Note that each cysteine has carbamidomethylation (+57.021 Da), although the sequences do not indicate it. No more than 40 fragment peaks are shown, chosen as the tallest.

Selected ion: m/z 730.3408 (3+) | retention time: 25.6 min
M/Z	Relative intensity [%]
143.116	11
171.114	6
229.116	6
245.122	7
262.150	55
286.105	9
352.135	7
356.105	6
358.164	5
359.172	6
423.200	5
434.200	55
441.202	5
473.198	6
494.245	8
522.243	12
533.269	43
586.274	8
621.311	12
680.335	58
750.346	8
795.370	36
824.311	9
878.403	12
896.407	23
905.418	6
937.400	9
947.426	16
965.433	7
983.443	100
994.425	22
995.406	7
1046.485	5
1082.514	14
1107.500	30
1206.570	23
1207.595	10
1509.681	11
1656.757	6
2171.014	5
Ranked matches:
* GIMGYVEEDLVSTDFVGDSR	99%
PTMs: none | Theoretical neutral mass: 2187.9994 Da | Matched intensity: 84% | Cleavages seen: 14 of 19 | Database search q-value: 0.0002 | Measured neutral mass: 2188.001 Da | Order taken from the database: G1-I2, M3-G4, E8-D9, G17-D18, S19-R20
Peak assignments:
143.116,a2
171.114,b2
245.122,y2-NH3
262.150,y2
352.135,internal MGY
358.164,internal VEE
359.172,b4
434.200,y4
494.245,a5
522.243,b5
533.269,y5
621.311,b6
680.335,y6
750.346,b7
795.370,y7
878.403,y8-H2O
896.407,y8
965.433,y9-H2O
983.443,y9
994.425,b9
1082.514,y10
1107.500,b10
1206.570,b11
1509.681,b14
1656.757,b15

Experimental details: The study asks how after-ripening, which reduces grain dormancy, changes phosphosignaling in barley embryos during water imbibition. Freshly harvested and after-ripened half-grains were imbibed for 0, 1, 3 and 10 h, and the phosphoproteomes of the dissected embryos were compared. Embryos from imbibed half-grains were extracted in 8 M urea, digested with Lys-C and trypsin, and SDB-XC desalted. Phosphopeptides were enriched by HAMMOC titania tips and analysed by LC-MS/MS on a TripleTOF 5600. Sample conditions: organism: Hordeum vulgare; strain: Golden Promise; material: embryo; extract: phosphopeptide enrichment (HAMMOC, titania). Peptides were generated by digestion with trypsin. The mass spectrometer was TripleTOF 5600.